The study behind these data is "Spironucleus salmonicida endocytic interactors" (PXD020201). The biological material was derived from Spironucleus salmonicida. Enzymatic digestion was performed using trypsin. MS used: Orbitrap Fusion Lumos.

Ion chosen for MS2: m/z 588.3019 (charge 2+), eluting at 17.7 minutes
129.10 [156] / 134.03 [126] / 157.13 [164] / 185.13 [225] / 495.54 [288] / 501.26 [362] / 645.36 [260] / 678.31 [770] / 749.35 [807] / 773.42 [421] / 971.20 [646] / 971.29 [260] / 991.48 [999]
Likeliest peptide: AIELANSSQSR [0.90]
Modifications: none
Chemical formula: C47H82N16O19
Theoretical neutral mass: 1174.5942 Da
Precursor error: -4.2 ppm
Explained intensity: 54%
Bond coverage: 3 of 10
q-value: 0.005
From protein: Chaperone protein DnaJ (SS50377_14169, V6LQ92)
Residues: 111-121
Organism: Spironucleus salmonicida
Residues the ladder does not order: A1-I2, E3-L4, N6-R11
Peak labels: y6+ (678.31), y7+ (749.35), y9+ (991.48), b2+ (185.13), a2+ (157.13)